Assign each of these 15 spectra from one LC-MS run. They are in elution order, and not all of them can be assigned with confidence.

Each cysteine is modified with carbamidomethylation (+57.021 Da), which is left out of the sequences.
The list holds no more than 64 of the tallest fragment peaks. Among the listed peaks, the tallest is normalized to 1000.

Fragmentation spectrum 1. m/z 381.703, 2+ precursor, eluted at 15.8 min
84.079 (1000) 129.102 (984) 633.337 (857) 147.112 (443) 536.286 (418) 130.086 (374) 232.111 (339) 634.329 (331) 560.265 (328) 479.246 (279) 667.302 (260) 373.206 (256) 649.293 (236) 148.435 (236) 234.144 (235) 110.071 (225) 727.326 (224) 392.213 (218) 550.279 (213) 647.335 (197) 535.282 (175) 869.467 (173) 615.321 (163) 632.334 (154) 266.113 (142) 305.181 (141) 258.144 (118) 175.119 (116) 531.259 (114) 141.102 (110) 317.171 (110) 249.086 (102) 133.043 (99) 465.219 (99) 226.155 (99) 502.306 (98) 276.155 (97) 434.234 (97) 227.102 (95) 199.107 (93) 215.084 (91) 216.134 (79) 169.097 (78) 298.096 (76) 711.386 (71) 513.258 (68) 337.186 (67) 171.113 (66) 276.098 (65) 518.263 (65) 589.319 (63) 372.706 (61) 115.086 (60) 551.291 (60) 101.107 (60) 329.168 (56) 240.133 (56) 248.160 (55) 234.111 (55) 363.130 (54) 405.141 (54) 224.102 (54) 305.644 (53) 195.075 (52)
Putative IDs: none found

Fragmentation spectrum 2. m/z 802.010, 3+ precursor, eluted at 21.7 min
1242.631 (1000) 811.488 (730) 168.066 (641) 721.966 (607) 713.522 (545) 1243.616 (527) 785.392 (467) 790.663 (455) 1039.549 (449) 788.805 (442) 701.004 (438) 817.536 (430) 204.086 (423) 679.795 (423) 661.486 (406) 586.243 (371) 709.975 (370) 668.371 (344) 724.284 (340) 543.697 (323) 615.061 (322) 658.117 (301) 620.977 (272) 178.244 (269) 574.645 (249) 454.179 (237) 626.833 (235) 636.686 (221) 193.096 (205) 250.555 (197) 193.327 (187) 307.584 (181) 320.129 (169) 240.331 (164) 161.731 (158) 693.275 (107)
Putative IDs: not identified

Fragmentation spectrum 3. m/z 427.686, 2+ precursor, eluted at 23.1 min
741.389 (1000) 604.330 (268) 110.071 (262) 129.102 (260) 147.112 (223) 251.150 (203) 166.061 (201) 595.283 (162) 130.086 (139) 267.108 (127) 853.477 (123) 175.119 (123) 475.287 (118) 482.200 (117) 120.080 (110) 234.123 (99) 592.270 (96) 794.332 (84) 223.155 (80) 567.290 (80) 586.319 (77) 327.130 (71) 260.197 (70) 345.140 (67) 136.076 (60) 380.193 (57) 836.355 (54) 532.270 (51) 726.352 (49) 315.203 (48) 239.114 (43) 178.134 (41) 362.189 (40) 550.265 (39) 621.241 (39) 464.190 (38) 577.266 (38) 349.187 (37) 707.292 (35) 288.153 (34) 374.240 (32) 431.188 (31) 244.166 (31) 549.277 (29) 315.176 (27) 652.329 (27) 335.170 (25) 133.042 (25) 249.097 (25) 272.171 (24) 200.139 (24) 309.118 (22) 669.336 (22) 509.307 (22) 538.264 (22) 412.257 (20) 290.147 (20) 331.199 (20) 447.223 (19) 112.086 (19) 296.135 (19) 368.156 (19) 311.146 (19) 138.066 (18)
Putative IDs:
  FDSSQDR (60%)
  something else (40%)
Labelled peaks: imm R-NH3 = 112.086, imm F = 120.080, y1 = 175.119, y2 = 290.147, y6-H2O++ = 345.140, y5 = 592.270, y6 = 707.292
Likely co-fragmented peptide: IHETNLK, 2+, precursor 427.74. Ions: y1 = 147.112, b2 = 251.150, y2 = 260.197, y3 = 374.240, b3 = 380.193, y4 = 475.287, b5 = 595.283, y5 = 604.330, y6 = 741.389

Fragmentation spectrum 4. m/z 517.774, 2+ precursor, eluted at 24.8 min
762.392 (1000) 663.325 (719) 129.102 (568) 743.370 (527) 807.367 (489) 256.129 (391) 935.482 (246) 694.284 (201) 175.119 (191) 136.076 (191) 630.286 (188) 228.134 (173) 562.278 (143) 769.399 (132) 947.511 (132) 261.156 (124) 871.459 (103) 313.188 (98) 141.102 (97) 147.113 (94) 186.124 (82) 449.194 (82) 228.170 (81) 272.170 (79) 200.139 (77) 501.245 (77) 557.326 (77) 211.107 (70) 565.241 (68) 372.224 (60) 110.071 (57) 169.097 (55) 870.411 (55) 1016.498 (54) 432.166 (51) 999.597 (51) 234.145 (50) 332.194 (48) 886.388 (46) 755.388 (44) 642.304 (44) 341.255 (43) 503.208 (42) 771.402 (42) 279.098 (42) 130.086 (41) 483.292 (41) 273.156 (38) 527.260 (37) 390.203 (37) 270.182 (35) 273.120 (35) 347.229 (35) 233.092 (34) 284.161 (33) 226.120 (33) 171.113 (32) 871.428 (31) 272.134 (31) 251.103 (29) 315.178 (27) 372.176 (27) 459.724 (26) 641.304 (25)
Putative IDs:
  KVLDTDESK (55%)
  something else (45%)
Labelled peaks: y1-H2O = 129.102, y1-NH3 = 130.086, y1 = 147.113, b2 = 228.170, y2 = 234.145, b3 = 341.255, b5 = 557.326, y6 = 694.284, y7 = 807.367, b8-H2O = 870.411

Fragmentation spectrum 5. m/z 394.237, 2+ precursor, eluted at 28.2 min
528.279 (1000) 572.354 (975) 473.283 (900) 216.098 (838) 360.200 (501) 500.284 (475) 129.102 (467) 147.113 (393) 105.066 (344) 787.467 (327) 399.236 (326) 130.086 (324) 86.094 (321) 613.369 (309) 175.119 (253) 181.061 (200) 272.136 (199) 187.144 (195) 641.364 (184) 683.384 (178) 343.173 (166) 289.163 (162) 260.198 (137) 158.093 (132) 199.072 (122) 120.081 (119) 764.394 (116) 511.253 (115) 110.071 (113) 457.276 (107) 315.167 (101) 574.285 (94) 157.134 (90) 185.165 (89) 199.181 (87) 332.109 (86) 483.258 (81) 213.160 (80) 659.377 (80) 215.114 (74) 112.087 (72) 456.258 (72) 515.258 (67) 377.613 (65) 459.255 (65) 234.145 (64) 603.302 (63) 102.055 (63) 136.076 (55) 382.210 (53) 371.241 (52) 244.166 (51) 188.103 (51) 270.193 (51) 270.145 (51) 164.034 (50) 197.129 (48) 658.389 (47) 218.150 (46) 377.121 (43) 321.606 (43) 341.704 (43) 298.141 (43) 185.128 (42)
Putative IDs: unidentified
Part of the spectrum fits: SQVLAGGR, 2+, precursor 394.22. Ions: y1 = 175.119, b2 = 216.098, y3 = 289.163, b3 = 315.167, y4 = 360.200, y5 = 473.283, y6 = 572.354

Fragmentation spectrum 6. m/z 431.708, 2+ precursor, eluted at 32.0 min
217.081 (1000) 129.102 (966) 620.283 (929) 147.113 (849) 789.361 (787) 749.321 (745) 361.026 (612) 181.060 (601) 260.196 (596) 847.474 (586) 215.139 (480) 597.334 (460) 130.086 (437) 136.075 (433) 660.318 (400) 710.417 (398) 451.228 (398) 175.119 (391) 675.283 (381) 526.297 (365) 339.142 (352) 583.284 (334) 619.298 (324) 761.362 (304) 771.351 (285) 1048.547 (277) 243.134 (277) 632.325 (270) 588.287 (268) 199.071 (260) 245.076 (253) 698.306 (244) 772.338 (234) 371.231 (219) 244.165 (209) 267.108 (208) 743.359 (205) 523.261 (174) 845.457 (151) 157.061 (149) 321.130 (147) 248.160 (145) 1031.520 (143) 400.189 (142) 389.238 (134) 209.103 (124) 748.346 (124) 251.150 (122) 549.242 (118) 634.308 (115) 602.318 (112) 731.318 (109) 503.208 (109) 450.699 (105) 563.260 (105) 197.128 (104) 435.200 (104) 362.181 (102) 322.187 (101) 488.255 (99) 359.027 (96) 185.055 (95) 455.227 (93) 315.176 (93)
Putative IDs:
  IEANMER (80%)
  something else (20%)
Labelled peaks: y1 = 175.119, a2 = 215.139, b2 = 243.134, y3 = 435.200, y4 = 549.242, y5 = 620.283, y6-H2O = 731.318, y6 = 749.321
Likely co-fragmented peptide: DESNHLAHEIK, 3+, precursor 431.55. Ions: y1 = 147.113, b2 = 245.076, y2 = 260.196, y3 = 389.238, y4 = 526.297, y5 = 597.334, y6 = 710.417, y7 = 847.474, y9 = 1048.547

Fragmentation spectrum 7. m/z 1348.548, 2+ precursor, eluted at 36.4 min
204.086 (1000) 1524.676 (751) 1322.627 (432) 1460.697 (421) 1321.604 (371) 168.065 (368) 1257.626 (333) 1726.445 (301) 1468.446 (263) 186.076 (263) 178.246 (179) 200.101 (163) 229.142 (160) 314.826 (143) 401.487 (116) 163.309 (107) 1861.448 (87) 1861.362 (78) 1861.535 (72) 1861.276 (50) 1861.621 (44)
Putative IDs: unknown

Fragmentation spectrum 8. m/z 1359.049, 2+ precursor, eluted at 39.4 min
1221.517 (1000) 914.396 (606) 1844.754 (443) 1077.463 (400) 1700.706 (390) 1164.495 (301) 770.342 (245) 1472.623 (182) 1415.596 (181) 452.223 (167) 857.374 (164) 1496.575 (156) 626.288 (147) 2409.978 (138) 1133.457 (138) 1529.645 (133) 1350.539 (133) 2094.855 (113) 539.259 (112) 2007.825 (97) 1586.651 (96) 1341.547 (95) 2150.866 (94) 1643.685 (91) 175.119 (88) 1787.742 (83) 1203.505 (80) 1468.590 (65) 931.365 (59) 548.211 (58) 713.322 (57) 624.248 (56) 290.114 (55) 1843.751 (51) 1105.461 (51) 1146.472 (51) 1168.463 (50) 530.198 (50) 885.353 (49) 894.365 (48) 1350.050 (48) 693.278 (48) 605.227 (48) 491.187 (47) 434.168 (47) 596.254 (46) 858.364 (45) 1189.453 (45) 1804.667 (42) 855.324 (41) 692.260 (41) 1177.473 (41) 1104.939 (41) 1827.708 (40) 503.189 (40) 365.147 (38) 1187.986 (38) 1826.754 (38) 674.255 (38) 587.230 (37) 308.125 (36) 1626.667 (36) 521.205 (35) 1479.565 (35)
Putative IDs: none found

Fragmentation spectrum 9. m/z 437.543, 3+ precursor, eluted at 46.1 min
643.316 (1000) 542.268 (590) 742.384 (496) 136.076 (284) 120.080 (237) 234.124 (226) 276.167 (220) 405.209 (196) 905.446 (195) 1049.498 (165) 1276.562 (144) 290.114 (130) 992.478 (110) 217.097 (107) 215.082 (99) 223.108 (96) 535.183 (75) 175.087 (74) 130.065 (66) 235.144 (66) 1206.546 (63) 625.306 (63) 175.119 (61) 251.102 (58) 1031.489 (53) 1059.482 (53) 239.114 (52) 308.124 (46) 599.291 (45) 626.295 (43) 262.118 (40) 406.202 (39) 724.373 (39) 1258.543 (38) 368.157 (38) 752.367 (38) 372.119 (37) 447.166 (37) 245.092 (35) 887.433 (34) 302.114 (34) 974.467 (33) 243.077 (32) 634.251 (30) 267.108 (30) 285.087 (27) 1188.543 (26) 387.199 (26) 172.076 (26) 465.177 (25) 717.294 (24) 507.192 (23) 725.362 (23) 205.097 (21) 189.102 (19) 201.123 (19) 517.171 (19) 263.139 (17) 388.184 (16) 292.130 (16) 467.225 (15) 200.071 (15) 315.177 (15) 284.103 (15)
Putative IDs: unidentified

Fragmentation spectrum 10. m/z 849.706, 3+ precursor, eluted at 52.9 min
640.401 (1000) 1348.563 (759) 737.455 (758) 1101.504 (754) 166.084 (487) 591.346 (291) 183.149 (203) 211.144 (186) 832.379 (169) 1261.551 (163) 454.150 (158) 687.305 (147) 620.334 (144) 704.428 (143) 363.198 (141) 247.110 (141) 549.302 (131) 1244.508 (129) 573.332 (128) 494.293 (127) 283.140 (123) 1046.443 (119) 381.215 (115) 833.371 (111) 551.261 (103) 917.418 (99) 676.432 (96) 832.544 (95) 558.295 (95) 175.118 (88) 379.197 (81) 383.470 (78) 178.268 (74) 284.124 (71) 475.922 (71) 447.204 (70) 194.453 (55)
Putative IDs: no reliable match

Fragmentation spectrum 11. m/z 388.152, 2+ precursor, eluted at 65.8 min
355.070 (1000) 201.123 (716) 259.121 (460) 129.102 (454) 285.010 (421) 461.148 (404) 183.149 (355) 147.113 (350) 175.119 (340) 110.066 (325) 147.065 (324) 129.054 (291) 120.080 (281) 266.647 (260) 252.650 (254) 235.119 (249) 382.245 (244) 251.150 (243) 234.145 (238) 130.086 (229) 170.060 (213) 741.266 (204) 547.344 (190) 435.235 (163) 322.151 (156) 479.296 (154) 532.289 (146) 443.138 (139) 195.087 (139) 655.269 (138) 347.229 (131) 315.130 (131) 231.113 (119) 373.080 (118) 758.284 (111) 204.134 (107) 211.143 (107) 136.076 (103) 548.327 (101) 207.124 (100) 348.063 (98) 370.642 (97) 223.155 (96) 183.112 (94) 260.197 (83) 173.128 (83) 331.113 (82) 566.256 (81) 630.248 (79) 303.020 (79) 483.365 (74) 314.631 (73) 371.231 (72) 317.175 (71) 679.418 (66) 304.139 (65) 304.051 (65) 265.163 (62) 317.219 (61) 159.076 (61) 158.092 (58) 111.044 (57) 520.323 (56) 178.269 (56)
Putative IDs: not identified

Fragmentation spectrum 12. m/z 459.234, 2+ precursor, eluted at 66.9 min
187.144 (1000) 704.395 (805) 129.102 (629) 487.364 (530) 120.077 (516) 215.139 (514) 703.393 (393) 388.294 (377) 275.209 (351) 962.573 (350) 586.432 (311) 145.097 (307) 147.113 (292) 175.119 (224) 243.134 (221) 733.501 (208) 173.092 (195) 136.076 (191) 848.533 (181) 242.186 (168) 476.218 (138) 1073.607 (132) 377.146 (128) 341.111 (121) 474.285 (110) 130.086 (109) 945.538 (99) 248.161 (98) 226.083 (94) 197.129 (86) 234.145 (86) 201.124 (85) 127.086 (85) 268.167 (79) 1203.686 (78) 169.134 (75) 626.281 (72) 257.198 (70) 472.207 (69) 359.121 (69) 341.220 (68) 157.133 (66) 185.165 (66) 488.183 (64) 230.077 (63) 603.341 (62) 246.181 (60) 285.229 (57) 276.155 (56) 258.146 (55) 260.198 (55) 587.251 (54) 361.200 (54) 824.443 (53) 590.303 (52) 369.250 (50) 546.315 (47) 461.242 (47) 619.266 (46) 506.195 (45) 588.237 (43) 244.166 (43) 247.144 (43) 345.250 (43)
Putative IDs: none found

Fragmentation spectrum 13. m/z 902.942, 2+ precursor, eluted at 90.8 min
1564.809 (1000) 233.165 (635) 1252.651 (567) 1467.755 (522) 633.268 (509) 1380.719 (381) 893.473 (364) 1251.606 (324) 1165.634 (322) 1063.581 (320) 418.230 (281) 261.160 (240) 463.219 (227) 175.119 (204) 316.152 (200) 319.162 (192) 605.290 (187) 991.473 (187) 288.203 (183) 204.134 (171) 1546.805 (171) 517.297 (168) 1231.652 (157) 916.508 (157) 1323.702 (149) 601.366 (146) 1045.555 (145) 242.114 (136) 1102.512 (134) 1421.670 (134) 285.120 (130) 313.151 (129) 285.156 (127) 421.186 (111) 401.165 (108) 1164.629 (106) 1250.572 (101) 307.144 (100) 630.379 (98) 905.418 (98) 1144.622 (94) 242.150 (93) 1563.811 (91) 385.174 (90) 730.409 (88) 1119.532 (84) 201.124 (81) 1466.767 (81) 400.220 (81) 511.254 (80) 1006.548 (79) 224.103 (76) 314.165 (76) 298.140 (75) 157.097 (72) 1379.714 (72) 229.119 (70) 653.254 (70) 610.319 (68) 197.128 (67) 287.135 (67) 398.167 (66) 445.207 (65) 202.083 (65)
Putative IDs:
  EALAGIMQGTLDEATER (80%)
  something else (20%)
Labelled peaks: y1 = 175.119, y2-NH3 = 287.135, y5 = 605.290, y9 = 991.473, y10-NH3 = 1102.512, y10 = 1119.532, y11 = 1250.572
Likely co-fragmented peptide: AAVPSGASTGIYEALELR, 2+, precursor 902.98. Ions: b3 = 242.150, y2 = 288.203, y5 = 601.366, y6 = 730.409, y7 = 893.473, y9 = 1063.581, y10 = 1164.629, y13 = 1379.714, y15 = 1563.811

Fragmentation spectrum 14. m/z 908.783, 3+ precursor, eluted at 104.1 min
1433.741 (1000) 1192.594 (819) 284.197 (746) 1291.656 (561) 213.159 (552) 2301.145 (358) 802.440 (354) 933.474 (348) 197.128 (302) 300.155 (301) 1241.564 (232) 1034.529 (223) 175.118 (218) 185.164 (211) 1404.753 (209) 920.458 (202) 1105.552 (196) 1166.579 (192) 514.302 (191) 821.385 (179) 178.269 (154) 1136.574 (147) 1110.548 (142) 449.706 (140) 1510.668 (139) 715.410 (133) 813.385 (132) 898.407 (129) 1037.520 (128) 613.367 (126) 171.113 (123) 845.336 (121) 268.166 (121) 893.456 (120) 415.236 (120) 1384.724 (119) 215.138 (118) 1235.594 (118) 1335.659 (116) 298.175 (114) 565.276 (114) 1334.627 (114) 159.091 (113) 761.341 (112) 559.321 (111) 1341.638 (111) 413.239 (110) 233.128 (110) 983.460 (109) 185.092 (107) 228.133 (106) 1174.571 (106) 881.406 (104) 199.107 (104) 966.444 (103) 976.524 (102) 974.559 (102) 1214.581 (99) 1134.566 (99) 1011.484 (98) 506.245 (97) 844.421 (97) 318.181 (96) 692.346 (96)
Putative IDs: no confident match

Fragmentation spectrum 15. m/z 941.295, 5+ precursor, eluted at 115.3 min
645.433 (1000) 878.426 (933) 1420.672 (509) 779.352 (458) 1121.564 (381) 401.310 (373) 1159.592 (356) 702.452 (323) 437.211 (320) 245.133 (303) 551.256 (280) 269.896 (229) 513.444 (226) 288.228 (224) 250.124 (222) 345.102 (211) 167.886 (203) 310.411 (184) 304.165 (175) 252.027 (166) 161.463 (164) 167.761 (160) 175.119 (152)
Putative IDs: unknown

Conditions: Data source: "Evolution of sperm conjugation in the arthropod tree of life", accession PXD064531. The study traces how sperm conjugation evolved across arthropods and uses comparative proteomics of spermatostyles (sperm conjugate structures) from true bugs to test for molecular convergence with beetles. Spermatostyles pooled from several males were prepared in two replicate samples per species, each split into four gel slices. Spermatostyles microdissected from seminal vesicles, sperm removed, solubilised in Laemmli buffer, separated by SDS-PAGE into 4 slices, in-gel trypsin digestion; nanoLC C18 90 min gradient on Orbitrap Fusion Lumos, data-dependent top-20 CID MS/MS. Digestion enzyme: trypsin. The instrument used was Orbitrap Fusion Lumos.